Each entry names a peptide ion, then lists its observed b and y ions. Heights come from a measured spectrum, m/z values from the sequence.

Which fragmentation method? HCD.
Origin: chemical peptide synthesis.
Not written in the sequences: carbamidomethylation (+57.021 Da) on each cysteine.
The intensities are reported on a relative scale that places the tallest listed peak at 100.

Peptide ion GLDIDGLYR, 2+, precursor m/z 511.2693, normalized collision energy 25
171.113	47	b2
175.119	4	y1
286.140	65	b3
312.161	1	y5++
338.182	9	y2
368.703	2	y6++
399.224	7	b4
426.217	3	y7++
451.266	3	y3
482.759	2	y8++
508.288	42	y4
514.251	4	b5
571.272	1	b6
623.315	100	y5
684.356	1	b7
736.399	36	y6
847.420	1	b8
851.426	91	y7

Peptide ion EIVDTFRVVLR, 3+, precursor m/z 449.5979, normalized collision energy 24
175.119	1	y1
194.139	1	y3++
243.134	2	b2
243.674	1	y4++
288.203	1	y2
321.724	2	y5++
342.202	1	b3
387.271	1	y3
395.258	6	y6++
445.782	30	y7++
457.229	1	b4
486.340	1	y4
503.296	100	y8++
552.830	77	y9++
609.372	2	y10++

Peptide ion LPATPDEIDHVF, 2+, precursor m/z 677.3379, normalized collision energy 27
166.086	24	y1
211.144	26	b2
265.155	9	y2
282.181	18	b3
402.214	11	y3
486.227	11	y8++
517.241	9	y4
536.751	17	y9++
545.264	88	b10++
594.798	42	b11++
595.309	22	b6
620.796	100	y11++
630.325	3	y5
724.351	6	b7
759.367	4	y6
874.394	4	y7
952.462	22	b9
971.447	88	y8
1072.495	22	y9
1089.521	20	b10
1143.532	33	y10
1240.584	8	y11

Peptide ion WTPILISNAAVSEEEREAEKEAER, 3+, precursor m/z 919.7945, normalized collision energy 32
175.119	15	y1
288.134	18	b2
375.199	9	y3
385.187	1	b3
498.271	4	b4
504.241	2	y4
559.283	4	y9++
611.355	4	b5
623.805	3	y10++
632.336	8	y5
688.326	4	y11++
724.439	2	b6
752.847	2	y12++
761.379	1	y6
796.363	10	y13++
832.416	3	y7
845.898	9	y14++
881.416	19	y15++
916.935	19	y16++
973.956	22	y17++
1017.472	100	y18++
1074.014	81	y19++
1117.560	2	y9
1130.556	80	y20++
1187.098	14	y21++
1227.611	10	b22++
1235.625	60	y22++
1246.602	2	y10
1286.148	2	y23++

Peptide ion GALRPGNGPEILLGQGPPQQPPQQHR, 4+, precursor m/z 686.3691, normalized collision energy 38
129.066	4	b2
175.119	20	y1
242.150	4	b3
312.178	8	y2
333.178	2	y5++
362.198	3	b8++
381.704	9	y6++
398.251	16	b4
410.725	3	b9++
440.236	7	y3
475.246	14	b10++
523.274	3	y14+++
531.788	14	b11++
558.289	8	y9++
588.330	6	b12++
606.815	41	y10++
635.326	11	y11++
665.348	18	y5
699.355	3	y12++
723.390	13	b8
727.866	5	y13++
762.401	100	y6
784.408	3	y14++
890.459	14	y7
949.485	45	b10
1018.518	5	y8
1062.569	18	b11
1115.570	16	y9
1175.653	8	b12
1212.623	5	y10
1269.645	5	y11

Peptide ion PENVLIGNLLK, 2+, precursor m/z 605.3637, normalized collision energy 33
147.113	27	y1
227.103	82	b2
260.197	21	y2
341.146	100	b3
373.281	8	y3
440.214	54	b4
487.324	8	y4
544.345	70	y5
553.298	28	b5
657.429	59	y6
666.382	11	b6
723.404	4	b7
770.513	93	y7
837.446	11	b8
869.582	22	y8
950.531	9	b9
983.625	63	y9
1112.667	29	y10

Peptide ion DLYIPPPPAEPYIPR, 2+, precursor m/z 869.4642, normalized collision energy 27
175.119	1	y1
229.118	6	b2
272.172	1	y2
392.182	27	b3
471.756	1	y8++
505.266	3	b4
520.282	15	y9++
568.809	10	y10++
602.318	1	b5
617.335	100	y11++
645.372	2	y5
673.877	1	y12++
699.371	1	b6
774.414	1	y6
811.951	1	y14++
942.504	1	y8
1039.557	4	y9
1136.610	5	y10
1233.663	29	y11
1346.747	1	y12

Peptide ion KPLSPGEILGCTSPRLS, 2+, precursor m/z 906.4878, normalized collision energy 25
226.155	34	b2
339.239	37	b3
426.271	92	b4
472.288	16	y4
523.324	4	b5
559.320	13	y5
660.367	13	y6
693.856	29	y13++
709.388	11	b7
737.372	18	y14++
793.914	5	y15++
797.424	13	b15++
820.398	7	y7
822.472	11	b8
842.440	100	y16++
853.967	34	b16++
877.420	35	y8
935.556	14	b9
990.504	23	y9
1103.588	15	y10
1253.656	3	b12
1289.652	8	y12
1386.705	52	y13
1473.737	20	y14
1586.821	5	y15

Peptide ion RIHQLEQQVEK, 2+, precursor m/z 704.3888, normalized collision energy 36
147.113	83	y1
276.155	40	y2
453.251	78	b7++
503.282	24	y4
517.281	100	b8++
535.310	26	b4
648.394	67	b5
777.437	83	b6
905.495	73	b7
1033.554	36	b8
1132.622	30	b9

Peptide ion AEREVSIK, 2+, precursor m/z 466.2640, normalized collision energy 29
147.113	85	y1
201.087	4	b2
260.197	15	y2
336.669	7	b6++
347.229	9	y3
366.224	8	y6++
430.745	1	y7++
446.297	6	y4
486.231	10	b4
575.340	2	y5
585.299	16	b5
672.331	100	b6
731.441	2	y6
785.415	85	b7

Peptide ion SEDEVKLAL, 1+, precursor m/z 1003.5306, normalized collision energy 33
217.082	20	b2
332.109	35	b3
444.318	44	y4
461.151	100	b4
543.386	7	y5
560.220	42	b5
688.315	11	b6
801.399	88	b7
872.436	35	b8

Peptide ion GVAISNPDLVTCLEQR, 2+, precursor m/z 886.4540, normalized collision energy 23
157.097	5	b2
175.119	10	y1
228.134	27	b3
303.178	6	y2
341.218	12	b4
428.250	9	b5
432.220	7	y3
542.293	18	b6
615.811	21	y10++
672.832	5	y11++
705.335	8	y5
716.348	13	y12++
772.891	20	y13++
806.383	43	y6
808.409	13	y14++
857.943	5	y15++
867.457	15	b9
905.451	22	y7
966.525	11	b10
1018.535	10	y8
1133.562	10	y9
1230.615	100	y10
1344.658	22	y11
1431.690	34	y12

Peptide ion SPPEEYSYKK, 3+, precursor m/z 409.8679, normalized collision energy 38
147.113	100	y1
185.092	64	b2
275.208	85	y2
438.271	33	y3
522.256	33	y8++
525.303	58	y4
688.366	29	y5
817.409	41	y6
946.452	63	y7

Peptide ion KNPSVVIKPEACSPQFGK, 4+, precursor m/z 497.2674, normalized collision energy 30
147.113	15	y1
204.134	10	y2
243.145	9	b2
288.661	38	y5++
313.187	3	b6++
332.177	3	y6++
351.203	33	y3
427.230	19	b4
479.261	11	y4
526.298	49	b5
546.824	11	b10++
560.758	12	y10++
576.314	100	y5
582.343	16	b11++
624.806	11	y11++
662.358	4	b12++
663.346	41	y6
681.348	9	y12++
738.451	21	b7
823.377	3	y7
1120.509	16	y10